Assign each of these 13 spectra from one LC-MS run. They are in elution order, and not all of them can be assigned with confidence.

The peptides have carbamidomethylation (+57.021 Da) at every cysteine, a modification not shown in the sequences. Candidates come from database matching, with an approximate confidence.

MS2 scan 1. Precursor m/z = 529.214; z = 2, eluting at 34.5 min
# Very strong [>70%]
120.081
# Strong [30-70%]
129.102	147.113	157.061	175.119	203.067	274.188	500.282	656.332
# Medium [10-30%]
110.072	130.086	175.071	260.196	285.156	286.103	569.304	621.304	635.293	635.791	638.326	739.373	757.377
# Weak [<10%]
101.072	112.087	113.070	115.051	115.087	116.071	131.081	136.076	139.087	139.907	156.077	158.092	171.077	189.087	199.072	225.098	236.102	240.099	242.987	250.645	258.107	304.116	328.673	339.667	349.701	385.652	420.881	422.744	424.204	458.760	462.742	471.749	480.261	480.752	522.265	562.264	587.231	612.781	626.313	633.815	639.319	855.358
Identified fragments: Imm-R-NH3 112.09 | y_1-NH3 158.09 | a_2 175.07 | y_1 175.12 | b_2 203.07 | y_4^2+ 250.65 | y_2 274.19 | y_5-H3PO4^2+ 285.16 | b_3-H2O 286.10 | b_3 304.12 | y_6-H3PO4^2+ 328.67 | y_4 500.28 | y_5-H3PO4 569.30 | y_6-H3PO4 656.33 | y_7-H3PO4 757.38 | y_7 855.36
Call: SDTSS[Phospho]PEVR (99%)
Modifications: phosphorylation on S5
Calculated monoisotopic mass: 1056.4125 Da
Species: Homo sapiens
Residues the ladder does not order: S1-D2, S4-S5, P6-E7

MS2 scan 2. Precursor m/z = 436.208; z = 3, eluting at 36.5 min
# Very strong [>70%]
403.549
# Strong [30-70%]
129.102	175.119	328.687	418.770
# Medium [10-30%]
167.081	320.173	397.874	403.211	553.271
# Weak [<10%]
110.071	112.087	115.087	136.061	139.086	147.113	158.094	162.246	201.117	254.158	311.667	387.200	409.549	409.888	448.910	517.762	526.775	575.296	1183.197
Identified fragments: Imm-R-NH3 112.09 | y_1-NH3 158.09 | y_1 175.12 | y_5-NH3^2+ 320.17 | y_5^2+ 328.69 | b_3 387.20 | y_3 403.21 | precursor-H3PO4^3+ 403.55 | b_9-H3PO4^2+ 517.76 | y_9-H3PO4^2+ 526.78 | b_5-H3PO4 553.27
Call: RETPS[Phospho]PRPMR (99%)
Modifications: phosphorylation on S5
Calculated monoisotopic mass: 1305.6013 Da
Species: Homo sapiens
Residues the ladder does not order: R1-T3, P4-S5, P6-R7, P8-M9

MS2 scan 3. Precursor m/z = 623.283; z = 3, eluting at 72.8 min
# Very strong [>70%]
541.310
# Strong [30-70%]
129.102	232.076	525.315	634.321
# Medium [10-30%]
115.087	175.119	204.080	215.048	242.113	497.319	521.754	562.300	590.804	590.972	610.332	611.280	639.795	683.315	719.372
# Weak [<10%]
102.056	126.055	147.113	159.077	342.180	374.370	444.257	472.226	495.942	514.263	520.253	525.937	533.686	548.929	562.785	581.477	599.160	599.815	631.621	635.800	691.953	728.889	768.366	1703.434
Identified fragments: internal TG 159.08 | y_1 175.12 | a_2 204.08 | b_2 232.08 | internal SGP 242.11 | y_4 444.26 | internal PGSGSK 514.26 | y_5 541.31 | y_12-H3PO4^2+ 562.30 | y_13-H3PO4^2+ 590.80 | y_6-H3PO4 610.33 | y_12^2+ 611.28 | y_14-H3PO4^2+ 634.32 | y_13^2+ 639.80 | y_14^2+ 683.32 | y_16-H3PO4^2+ 719.37 | y_16^2+ 768.37
Call: ACTGLSGPGSGSKS[Phospho]PPATR (95%)
Modifications: phosphorylation on S14
Calculated monoisotopic mass: 1866.8295 Da
Species: Homo sapiens
Residues the ladder does not order: A1-C2, G4-L5, P8-S14, P16-T18

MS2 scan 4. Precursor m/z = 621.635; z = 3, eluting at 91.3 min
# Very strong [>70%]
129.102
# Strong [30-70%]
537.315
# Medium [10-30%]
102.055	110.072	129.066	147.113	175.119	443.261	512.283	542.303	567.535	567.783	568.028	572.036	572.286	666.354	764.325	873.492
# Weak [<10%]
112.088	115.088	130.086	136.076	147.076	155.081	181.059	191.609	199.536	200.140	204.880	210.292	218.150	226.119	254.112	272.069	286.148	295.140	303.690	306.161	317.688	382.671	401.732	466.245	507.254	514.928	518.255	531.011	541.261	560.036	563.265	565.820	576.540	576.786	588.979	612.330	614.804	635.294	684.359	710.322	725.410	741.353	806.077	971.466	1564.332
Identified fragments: Imm-R-NH3 112.09 | y_1-H2O 129.10 | y_1-NH3 130.09 | y_1 147.11 | y_2-H2O 200.14 | y_2 218.15 | b_6-H3PO4^2+ 317.69 | y_7^2+ 382.67 | b_8-H3PO4^2+ 401.73 | y_4 443.26 | y_5-H3PO4 512.28 | b_5-H3PO4 537.32 | y_12-H3PO4^2+ 565.82 | precursor-H3PO4^3+ 588.98 | y_12^2+ 614.80 | b_5 635.29 | y_7-H3PO4 666.35 | y_7 764.33 | b_9-H3PO4 873.49 | b_9 971.47
Call: SPRIT[Phospho]PPAAKPGS[Phospho]PQAK (55%); else S[Phospho]PRITPPAAKPGS[Phospho]PQAK (45%)
Positional isomers that this scan does not fully resolve.
Species: Homo sapiens

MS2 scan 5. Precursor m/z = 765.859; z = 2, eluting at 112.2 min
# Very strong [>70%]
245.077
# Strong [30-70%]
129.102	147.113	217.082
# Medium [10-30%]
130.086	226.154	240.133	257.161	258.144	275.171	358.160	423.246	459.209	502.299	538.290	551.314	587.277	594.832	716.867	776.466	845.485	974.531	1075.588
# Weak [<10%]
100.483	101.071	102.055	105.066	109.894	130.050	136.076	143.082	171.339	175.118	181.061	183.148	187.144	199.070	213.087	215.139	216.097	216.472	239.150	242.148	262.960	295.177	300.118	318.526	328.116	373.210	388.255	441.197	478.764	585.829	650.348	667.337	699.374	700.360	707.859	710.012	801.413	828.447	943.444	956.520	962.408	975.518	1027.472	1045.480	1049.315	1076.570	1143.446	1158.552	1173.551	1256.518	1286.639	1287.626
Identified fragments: Imm-Q 101.07 | Imm-E 102.06 | y_1-H2O 129.10 | y_1-NH3 130.09 | Imm-Y 136.08 | y_1 147.11 | internal LT-CO 187.14 | internal LT 215.14 | a_2 217.08 | internal PK 226.15 | internal IQ 242.15 | b_2 245.08 | y_2-H2O 257.16 | y_2-NH3 258.14 | y_2 275.17 | b_3 358.16 | y_3 388.26 | y_7-H3PO4^2+ 423.25 | b_4-H2O 441.20 | b_4 459.21 | internal PKYI 502.30 | y_9-H3PO4^2+ 538.29 | y_4 551.31 | y_9^2+ 587.28 | y_10-H3PO4^2+ 594.83 | precursor-H3PO4^2+ 716.87 | y_6 776.47 | y_7-H3PO4 845.49 | y_8-H3PO4 974.53 | b_9-H3PO4 1045.48 | y_9 1173.55 | y_10 1286.64
Call: DELTES[Phospho]PKYIQK (99%)
Modifications: phosphorylation on S6
Calculated monoisotopic mass: 1529.7015 Da
Species: Homo sapiens
Residues the ladder does not order: D1-E2, E5-S6, P7-K8

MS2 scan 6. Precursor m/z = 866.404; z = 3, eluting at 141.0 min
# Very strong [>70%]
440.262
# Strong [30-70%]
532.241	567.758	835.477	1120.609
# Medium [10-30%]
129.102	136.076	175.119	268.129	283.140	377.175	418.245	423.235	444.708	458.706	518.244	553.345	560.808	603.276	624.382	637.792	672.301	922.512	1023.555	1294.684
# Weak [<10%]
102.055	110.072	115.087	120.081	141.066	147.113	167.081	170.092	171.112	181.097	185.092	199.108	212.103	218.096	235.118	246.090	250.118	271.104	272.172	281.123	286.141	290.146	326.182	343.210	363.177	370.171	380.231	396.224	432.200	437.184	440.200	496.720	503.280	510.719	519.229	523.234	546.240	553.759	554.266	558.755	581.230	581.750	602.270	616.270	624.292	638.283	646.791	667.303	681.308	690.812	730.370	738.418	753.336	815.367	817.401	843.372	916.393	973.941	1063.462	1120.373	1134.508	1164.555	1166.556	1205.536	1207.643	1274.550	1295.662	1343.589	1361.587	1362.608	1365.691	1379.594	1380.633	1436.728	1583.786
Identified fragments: Imm-H 110.07 | Imm-F 120.08 | Imm-Y 136.08 | b_2-H3PO4 141.07 | internal SP-H2O 167.08 | internal PT-CO 171.11 | y_1 175.12 | internal PT-H2O 181.10 | internal SP 185.09 | internal PT 199.11 | internal PN 212.10 | internal PH 235.12 | internal SPT-H2O 268.13 | internal PNA 283.14 | internal SPT 286.14 | y_3-NH3 326.18 | y_3 343.21 | internal SPNA 370.17 | b_8-H3PO4^2+ 377.18 | internal PNAL 396.22 | y_8^2+ 418.25 | y_4-NH3 423.24 | b_5-H3PO4 432.20 | y_4 440.26 | b_9-H3PO4^2+ 458.71 | y_10-H2O^2+ 503.28 | b_6-H3PO4 519.23 | b_10-H3PO4^2+ 532.24 | y_5 553.35 | y_11^2+ 560.81 | b_11-H3PO4^2+ 567.76 | b_10^2+ 581.23 | b_12-H3PO4^2+ 603.28 | y_6 624.38 | b_13-H3PO4^2+ 646.79 | y_7 738.42 | b_8-H3PO4 753.34 | y_8 835.48 | b_9-H3PO4 916.39 | y_9 922.51 | b_20-H3PO4^2+ 973.94 | y_10 1023.56 | b_10-H3PO4 1063.46 | y_11 1120.61 | b_11-H3PO4 1134.51 | b_12-H3PO4 1205.54 | y_12 1207.64 | y_13 1294.68 | y_14 1365.69 | b_14-H3PO4 1379.59 | y_15 1436.73
Call: AS[Phospho]PGHSPHYFAASSPTSPNALPPAR (65%); else ASPGHS[Phospho]PHYFAASSPTSPNALPPAR (30%)
Positional isomers that this scan does not fully resolve.
Species: Homo sapiens

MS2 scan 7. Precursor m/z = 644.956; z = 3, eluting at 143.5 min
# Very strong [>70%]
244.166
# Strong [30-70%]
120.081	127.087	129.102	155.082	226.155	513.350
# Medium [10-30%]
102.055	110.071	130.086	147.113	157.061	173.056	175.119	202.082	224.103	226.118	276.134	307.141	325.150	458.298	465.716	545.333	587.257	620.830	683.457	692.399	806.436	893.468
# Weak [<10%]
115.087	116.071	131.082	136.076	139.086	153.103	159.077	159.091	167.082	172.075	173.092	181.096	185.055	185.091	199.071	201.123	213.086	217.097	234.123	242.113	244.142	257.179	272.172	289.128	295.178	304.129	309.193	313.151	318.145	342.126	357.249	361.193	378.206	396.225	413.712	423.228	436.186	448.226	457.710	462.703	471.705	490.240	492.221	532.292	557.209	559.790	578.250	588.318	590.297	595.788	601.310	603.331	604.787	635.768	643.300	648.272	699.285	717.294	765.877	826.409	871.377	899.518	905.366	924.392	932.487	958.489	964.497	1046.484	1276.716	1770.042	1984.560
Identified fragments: Imm-F 120.08 | a_2 127.09 | y_1-H2O 129.10 | y_1-NH3 130.09 | internal AS-CO 131.08 | y_1 147.11 | b_2 155.08 | internal AS 159.08 | internal PS-H2O 167.08 | internal PS 185.09 | internal SN 202.08 | b_3-H2O 224.10 | internal PGA 226.12 | y_2-H2O 226.16 | b_3 242.11 | y_2 244.17 | internal PGAS 313.15 | b_4-H3PO4 325.15 | y_3 357.25 | b_9-H3PO4^2+ 436.19 | y_4 458.30 | b_10-H3PO4^2+ 471.71 | y_5 545.33 | y_11^2+ 559.79 | y_12^2+ 643.30 | b_6 648.27 | y_6 692.40 | b_7-H3PO4 717.29 | y_7 806.44 | b_9-H3PO4 871.38 | y_8 893.47 | y_9 964.50
Call: GPST[Phospho]PKS[Phospho]PGASNFSTLPK (90%); else GPS[Phospho]TPKS[Phospho]PGASNFSTLPK (5%)
Positional isomers that this scan does not fully resolve.
Modifications: phosphorylation on T4 and phosphorylation on S7
Calculated monoisotopic mass: 1931.8431 Da
Species: Homo sapiens
Residues the ladder does not order: G1-P2, T4-K6, P8-G9

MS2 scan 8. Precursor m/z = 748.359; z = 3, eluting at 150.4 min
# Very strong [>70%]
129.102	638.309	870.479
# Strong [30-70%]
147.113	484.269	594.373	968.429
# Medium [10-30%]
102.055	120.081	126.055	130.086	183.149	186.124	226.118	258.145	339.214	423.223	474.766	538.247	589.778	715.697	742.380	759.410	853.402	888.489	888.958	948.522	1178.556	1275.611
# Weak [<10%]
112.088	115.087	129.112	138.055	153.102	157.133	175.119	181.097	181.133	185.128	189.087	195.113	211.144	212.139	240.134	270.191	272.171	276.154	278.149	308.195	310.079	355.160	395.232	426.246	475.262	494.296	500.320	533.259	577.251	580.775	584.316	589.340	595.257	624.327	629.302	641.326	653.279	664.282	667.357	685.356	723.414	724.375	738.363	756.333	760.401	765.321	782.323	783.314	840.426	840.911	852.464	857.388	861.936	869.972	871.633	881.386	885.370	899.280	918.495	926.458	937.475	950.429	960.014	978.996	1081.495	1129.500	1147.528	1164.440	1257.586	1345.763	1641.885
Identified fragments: Imm-E 102.06 | Imm-R-NH3 112.09 | Imm-F 120.08 | y_1-H2O 129.10 | a_1 129.11 | y_1-NH3 130.09 | y_1 147.11 | internal PL-CO 183.15 | internal GK 186.12 | internal ST 189.09 | internal PP 195.11 | internal PL 211.14 | y_2-H2O 258.15 | b_2 270.19 | y_2 276.15 | internal PPL 308.20 | b_3-H3PO4 339.21 | y_3 423.22 | b_4-H3PO4 426.25 | b_10-H3PO4^2+ 484.27 | internal PPLSV 494.30 | b_10^2+ 533.26 | y_4 538.25 | b_5-H2O 577.25 | y_10-H2O^2+ 580.78 | b_6-H3PO4 584.32 | b_12-H3PO4^2+ 589.34 | y_10^2+ 589.78 | b_5 595.26 | y_11-H2O^2+ 629.30 | y_11^2+ 638.31 | y_5 653.28 | b_6-H2O 664.28 | b_7-H3PO4 685.36 | precursor-H3PO4^3+ 715.70 | b_8-H3PO4 742.38 | b_7-H2O 765.32 | y_6 782.32 | b_16^2+ 853.40 | b_17-H3PO4^2+ 861.94 | b_9-H3PO4 870.48 | y_7 881.39 | b_9-H2O 950.43 | y_8 968.43 | y_9 1081.50 | y_10 1178.56 | y_11-H2O 1257.59 | y_11 1275.61
Call: RLS[Phospho]SASTGKPPLSVEDDFEK (85%); else RLSS[Phospho]ASTGKPPLSVEDDFEK (15%)
Positional isomers that this scan does not fully resolve.
Modifications: phosphorylation on S3
Calculated monoisotopic mass: 2242.0519 Da
Residues the ladder does not order: R1-L2, S3-A5, S6-K9

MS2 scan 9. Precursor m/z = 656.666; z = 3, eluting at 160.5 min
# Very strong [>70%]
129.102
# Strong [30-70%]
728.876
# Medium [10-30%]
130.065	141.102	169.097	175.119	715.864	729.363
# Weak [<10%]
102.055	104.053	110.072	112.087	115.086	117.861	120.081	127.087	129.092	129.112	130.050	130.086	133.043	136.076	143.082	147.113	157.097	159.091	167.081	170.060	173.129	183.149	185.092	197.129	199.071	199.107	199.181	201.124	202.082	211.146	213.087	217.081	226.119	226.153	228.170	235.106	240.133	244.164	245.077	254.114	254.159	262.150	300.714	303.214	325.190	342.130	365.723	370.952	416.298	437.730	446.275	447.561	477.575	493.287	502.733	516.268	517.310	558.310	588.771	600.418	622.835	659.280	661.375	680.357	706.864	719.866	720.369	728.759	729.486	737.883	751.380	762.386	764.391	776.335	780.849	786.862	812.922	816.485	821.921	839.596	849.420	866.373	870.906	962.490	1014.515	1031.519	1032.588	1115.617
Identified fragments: Imm-E 102.06 | Imm-R-NH3 112.09 | Imm-F 120.08 | Imm-R 129.11 | y_1 175.12 | b_2-NH3 211.15 | b_2 228.17 | y_5^2+ 300.71 | y_2 303.21 | y_3 416.30 | y_5 600.42 | y_13-H3PO4^2+ 737.88 | y_13^2+ 786.86 | y_7 816.49 | y_15-H3PO4^2+ 821.92 | y_15^2+ 870.91 | y_9-H3PO4 1032.59
Call: VKPAPDETS[Phospho]FSEALLKR (80%); else VKPAPDET[Phospho]SFSEALLKR (15%); else VKPAPDETSFS[Phospho]EALLKR (5%)
Positional isomers that this scan does not fully resolve.
Species: Homo sapiens

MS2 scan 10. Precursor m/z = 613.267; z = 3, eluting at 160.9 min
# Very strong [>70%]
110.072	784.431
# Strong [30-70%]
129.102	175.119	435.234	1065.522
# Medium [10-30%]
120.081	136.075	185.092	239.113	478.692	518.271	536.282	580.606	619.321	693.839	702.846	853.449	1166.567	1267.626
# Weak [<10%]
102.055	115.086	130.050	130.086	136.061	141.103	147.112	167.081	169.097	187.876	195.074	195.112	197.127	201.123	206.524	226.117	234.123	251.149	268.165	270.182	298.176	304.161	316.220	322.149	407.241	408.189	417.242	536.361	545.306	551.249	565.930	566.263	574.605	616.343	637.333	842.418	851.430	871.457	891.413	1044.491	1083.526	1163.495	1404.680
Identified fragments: Imm-E 102.06 | Imm-H 110.07 | a_2 115.09 | internal PA-CO 141.10 | internal PA 169.10 | y_1 175.12 | internal HT 239.11 | internal LH 251.15 | y_2 304.16 | y_3 417.24 | b_9-H3PO4^2+ 478.69 | y_4 545.31 | precursor-H3PO4^3+ 580.61 | y_5 616.34 | y_7 784.43 | y_8-H3PO4 853.45 | y_10-H3PO4 1065.52 | y_10 1163.50
Call: AALHTT[Phospho]PDS[Phospho]PAAQLER (70%); else AALHT[Phospho]TPDS[Phospho]PAAQLER (25%)
Positional isomers that this scan does not fully resolve.
Species: Homo sapiens

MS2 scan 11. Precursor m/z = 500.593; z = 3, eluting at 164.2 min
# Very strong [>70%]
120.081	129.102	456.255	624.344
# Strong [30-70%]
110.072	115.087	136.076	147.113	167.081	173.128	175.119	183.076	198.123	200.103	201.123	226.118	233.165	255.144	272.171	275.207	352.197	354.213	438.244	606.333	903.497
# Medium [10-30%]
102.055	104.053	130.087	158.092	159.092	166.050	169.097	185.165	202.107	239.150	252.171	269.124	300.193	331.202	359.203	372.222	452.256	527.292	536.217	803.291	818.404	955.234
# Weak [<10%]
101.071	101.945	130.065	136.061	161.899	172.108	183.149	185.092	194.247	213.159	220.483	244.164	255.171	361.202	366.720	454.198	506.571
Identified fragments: Imm-Q 101.07 | y_1-NH3 158.09 | internal PS-H2O 167.08 | internal PA 169.10 | a_2 172.11 | internal SL-CO 173.13 | y_1 175.12 | b_2-NH3 183.08 | internal PS 185.09 | internal LV-CO 185.17 | b_2 200.10 | internal SL 201.12 | internal LV 213.16 | y_2-NH3 255.14 | b_3-H2O 269.12 | y_2 272.17 | internal SLV 300.19 | y_7-H2O^2+ 352.20 | y_3 359.20 | y_7^2+ 361.20 | y_4-H2O 438.24 | y_9-H3PO4^2+ 452.26 | y_4 456.26 | y_5 527.29 | y_6-H2O 606.33 | y_6 624.34 | y_9-H3PO4 903.50
Call: AQSLVIS[Phospho]PPAPSPR (98%)
Modifications: phosphorylation on S7
Calculated monoisotopic mass: 1498.7545 Da
Species: Homo sapiens
Residues the ladder does not order: A1-Q2, S3-S7

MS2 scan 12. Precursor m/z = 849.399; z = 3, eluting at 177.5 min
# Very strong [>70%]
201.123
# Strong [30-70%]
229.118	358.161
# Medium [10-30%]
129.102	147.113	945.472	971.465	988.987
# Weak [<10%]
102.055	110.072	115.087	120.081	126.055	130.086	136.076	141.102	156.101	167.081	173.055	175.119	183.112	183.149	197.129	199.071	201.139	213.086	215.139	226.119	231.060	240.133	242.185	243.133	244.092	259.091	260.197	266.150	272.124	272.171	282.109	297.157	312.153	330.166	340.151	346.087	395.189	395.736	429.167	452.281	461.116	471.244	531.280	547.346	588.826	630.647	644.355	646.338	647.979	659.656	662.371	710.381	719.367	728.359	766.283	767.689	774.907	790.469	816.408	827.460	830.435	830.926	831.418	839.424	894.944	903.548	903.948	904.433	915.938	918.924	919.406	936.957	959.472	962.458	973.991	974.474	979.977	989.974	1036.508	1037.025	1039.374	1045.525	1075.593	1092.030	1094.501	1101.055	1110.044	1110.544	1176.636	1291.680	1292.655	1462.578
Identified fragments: Imm-E 102.06 | y_1-H2O 129.10 | y_1-NH3 130.09 | y_1 147.11 | internal GD 173.06 | a_2 201.12 | internal IE-CO 215.14 | b_2 229.12 | y_2-H2O 242.19 | internal IE 243.13 | internal EE 259.09 | y_2 260.20 | a_3 330.17 | b_3-H2O 340.15 | b_3 358.16 | y_7^2+ 395.74 | y_8^2+ 452.28 | b_4 471.24 | y_5 547.35 | y_11^2+ 588.83 | y_6-H2O 644.36 | y_12^2+ 646.34 | y_6 662.37 | y_13^2+ 710.38 | y_14^2+ 774.91 | y_7 790.47 | precursor-H3PO4^3+ 816.41 | y_15-H2O^2+ 830.44 | y_15-NH3^2+ 830.93 | y_15^2+ 839.42 | y_16-H2O^2+ 894.94 | y_8 903.55 | y_16^2+ 903.95 | y_17-H2O^2+ 945.47 | y_18-H3PO4^2+ 988.99 | y_19-H3PO4^2+ 1045.53 | y_10 1075.59 | y_19^2+ 1094.50 | y_20-H3PO4^2+ 1110.04 | y_20-H3PO4^2+ 13C 1110.54 | y_11 1176.64 | y_12 1291.68
Call: DIEIS[Phospho]TEEEKDTGDLKDSSLLK with an M+1 precursor (90%)
Modifications: phosphorylation on S5
Calculated monoisotopic mass: 2544.1732 Da
Residues the ladder does not order: D1-I2, S5-T6, G13-D14, S18-L20

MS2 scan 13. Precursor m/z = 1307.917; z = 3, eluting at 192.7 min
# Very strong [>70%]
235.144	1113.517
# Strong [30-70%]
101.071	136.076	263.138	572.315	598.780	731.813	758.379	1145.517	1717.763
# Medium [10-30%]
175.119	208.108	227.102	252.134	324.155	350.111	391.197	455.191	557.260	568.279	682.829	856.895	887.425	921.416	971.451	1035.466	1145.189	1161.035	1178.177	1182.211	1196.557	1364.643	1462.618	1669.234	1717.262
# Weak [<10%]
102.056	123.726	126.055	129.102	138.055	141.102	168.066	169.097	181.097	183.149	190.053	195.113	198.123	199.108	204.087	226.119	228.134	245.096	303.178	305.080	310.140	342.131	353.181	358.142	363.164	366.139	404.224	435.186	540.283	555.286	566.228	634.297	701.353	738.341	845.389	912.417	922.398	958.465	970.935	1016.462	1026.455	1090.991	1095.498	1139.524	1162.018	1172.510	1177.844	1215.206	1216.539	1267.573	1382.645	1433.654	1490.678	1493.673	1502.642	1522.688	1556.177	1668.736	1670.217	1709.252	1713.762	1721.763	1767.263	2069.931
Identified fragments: Imm-Q 101.07 | Imm-E 102.06 | Imm-Y 136.08 | internal PA-CO 141.10 | internal PA 169.10 | y_1 175.12 | internal PP 195.11 | internal QP-CO 198.12 | internal PE-CO 199.11 | internal QP 226.12 | internal PE 227.10 | internal VQ 228.13 | a_2 235.14 | b_2 263.14 | y_2 303.18 | internal PPE 324.16 | internal PAT[Phospho] 350.11 | internal PEM 358.14 | internal QFS 363.16 | b_3 391.20 | y_3 404.22 | y_5-NH3 555.29 | y_10^2+ 557.26 | b_5-NH3 568.28 | y_5 572.32 | y_11-H3PO4^2+ 598.78 | y_12-H3PO4^2+ 634.30 | y_13-H3PO4^2+ 682.83 | y_6 701.35 | y_13^2+ 731.81 | y_7 758.38 | b_7 845.39 | y_8 887.43 | b_8 958.47 | y_9 1016.46 | y_10 1113.52 | y_31^3+ 1177.84 | y_31^3+ 13C 1178.18 | y_11-H3PO4 1196.56 | y_13-H3PO4 1364.64 | b_12-NH3 1382.65 | y_26-H3PO4^2+ 1433.65 | y_13 1462.62 | y_14-H3PO4 1493.67 | y_29^2+ 1669.23 | y_30^2+ 1717.76
Call: YVQPPEMIGPMRPEQFSDEVEPAT[Phospho]PEEGEPATQR (99%)
Modifications: phosphorylation on T24
Calculated monoisotopic mass: 3920.7274 Da
Residues the ladder does not order: Y1-V2, E6-M7, G9-E21, P22-T24, P30-A31

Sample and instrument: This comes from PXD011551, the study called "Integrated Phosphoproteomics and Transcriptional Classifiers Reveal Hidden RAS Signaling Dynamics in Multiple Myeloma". The sample was taken from Homo sapiens. Phosphoproteomics of human multiple myeloma cell lines to study RAS-related signaling. Here two lines, MM.1S and AMO-1, are profiled in three biological replicates each, label-free. Cells lysed in guanidine HCl, trypsin digested, desalted on C18, phosphopeptides enriched by Fe3+-IMAC; nanoLC 3.5 h gradient on C18, Q Exactive Plus, data-dependent HCD, label-free. Conditions of this sample: health: multiple myeloma; strain: AMO-1; extract: phosphopeptide enrichment (Fe3+-IMAC). Enzyme: trypsin. Instrument used: Q Exactive Plus. Fragmentation used: HCD.